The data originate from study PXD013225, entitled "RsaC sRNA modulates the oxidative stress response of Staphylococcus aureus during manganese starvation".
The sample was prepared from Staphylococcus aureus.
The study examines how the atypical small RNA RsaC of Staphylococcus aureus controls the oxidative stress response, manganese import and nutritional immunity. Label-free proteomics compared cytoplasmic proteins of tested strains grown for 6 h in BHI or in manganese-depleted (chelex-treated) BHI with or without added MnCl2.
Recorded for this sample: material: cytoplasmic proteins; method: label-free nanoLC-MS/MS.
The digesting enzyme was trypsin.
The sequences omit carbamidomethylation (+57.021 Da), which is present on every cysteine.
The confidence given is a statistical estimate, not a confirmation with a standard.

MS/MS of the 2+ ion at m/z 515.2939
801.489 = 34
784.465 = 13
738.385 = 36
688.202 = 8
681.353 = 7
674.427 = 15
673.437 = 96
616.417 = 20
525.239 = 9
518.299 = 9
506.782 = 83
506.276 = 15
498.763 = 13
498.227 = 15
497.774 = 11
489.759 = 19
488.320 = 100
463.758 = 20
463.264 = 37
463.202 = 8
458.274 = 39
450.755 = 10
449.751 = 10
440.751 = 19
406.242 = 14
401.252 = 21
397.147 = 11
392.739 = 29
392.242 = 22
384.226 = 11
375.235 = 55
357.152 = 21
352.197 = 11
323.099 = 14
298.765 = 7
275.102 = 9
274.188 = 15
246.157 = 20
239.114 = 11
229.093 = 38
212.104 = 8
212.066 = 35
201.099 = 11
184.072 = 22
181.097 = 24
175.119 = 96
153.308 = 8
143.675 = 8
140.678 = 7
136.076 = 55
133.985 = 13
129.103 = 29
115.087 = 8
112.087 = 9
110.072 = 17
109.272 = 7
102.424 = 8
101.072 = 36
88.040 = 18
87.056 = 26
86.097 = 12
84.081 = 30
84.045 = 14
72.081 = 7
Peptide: NNQGKLTVR - confident
Molecular formula: C42H76N16O14 | Theoretical neutral mass: 1028.5727 Da | Mass error: +0.5 ppm | Explained intensity: 63% | Cleavages seen: 8 of 8 | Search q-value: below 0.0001 | Source protein: Large ribosomal subunit protein uL2 (rplB, P60431) | Residues: 44-52 | Protein's organism: Staphylococcus aureus | Precursor neutral mass: 1028.573 Da | Order not shown by the fragments: none
What each peak is: 72.081 immonium V | 84.045 immonium Q-NH3 | 84.081 immonium K-NH3 | 86.097 immonium L/I | 87.056 a1 | 101.072 immonium Q | 112.087 immonium R-NH3 | 175.119 y1 | 201.099 a2 | 212.066 b2-NH3 | 229.093 b2 | 274.188 y2 | 357.152 b3 | 375.235 y3 | 392.242 y7-H2O++ | 392.739 y7-NH3++ | 397.147 b4-NH3 | 401.252 y7++ | 458.274 y8++ | 488.320 y4 | 506.782 p-NH3++ | 525.239 b5-NH3 | 616.417 y5 | 673.437 y6 | 738.385 b7-H2O | 784.465 y7-NH3 | 801.489 y7